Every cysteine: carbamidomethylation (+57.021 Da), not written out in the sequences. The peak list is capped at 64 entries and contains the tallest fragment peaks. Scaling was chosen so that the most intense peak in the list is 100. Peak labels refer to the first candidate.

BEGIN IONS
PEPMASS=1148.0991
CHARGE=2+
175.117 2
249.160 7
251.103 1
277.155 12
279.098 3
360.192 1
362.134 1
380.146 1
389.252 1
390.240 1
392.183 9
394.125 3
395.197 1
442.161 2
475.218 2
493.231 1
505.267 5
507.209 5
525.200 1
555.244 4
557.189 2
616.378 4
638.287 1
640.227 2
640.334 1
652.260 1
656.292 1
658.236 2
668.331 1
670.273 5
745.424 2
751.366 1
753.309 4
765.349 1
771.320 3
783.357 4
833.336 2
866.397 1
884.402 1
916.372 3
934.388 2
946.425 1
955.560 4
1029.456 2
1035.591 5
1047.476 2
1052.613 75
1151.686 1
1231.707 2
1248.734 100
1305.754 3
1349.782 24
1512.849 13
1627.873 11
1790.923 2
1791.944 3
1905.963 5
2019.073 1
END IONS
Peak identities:
- 175.117: y1
- 389.252: y3
- 616.378: y5
- 745.424: y6
- 955.560: y8
- 1052.613: y9
- 1151.686: y10
- 1248.734: y11
- 1349.782: y12
- 1512.849: y13
- 1627.873: y14
- 1790.923: y15
- 1905.963: y16
- 277.155: b2
- 390.240: b3
- 505.267: b4
- 668.331: b5
- 783.357: b6
- 946.425: b7
- 1047.476: b8
- 1035.591: y9-17
- 1231.707: y11-17
- 765.349: b6-18
- 1029.456: b8-18
- 249.160: a2
- 640.334: a5
- 251.103: internal DY-28
- 279.098: internal DY
- 362.134: internal DYT-18
- 380.146: internal DYT
- 392.183: internal YID
- 394.125: internal DYD
- 442.161: internal YDY
- 507.209: internal IDYD
- 555.244: internal YIDY
- 557.189: internal DYDY
ID: LYIDYDYTPVPPLENLTLR (firm)
PTMs: none
Share of listed intensity explained: 88%
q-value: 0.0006

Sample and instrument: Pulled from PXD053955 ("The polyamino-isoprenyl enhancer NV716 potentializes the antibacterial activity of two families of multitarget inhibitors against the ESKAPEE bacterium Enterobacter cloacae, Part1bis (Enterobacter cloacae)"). The sample was sourced from Enterobacter cloacae. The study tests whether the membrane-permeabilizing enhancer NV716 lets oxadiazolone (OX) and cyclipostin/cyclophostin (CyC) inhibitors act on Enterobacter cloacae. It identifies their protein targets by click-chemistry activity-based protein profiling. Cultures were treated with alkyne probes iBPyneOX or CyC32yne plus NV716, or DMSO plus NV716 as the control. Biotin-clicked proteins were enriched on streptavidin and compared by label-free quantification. Sample conditions: strain: ATCC 23355; material: cell lysate; extract: streptavidin enrichment of click-labelled proteins. The peptides result from digestion with trypsin. For these measurements the instrument was Q Exactive Plus. Fragment peaks have been charge-reduced to 1+ wherever their charge could be determined.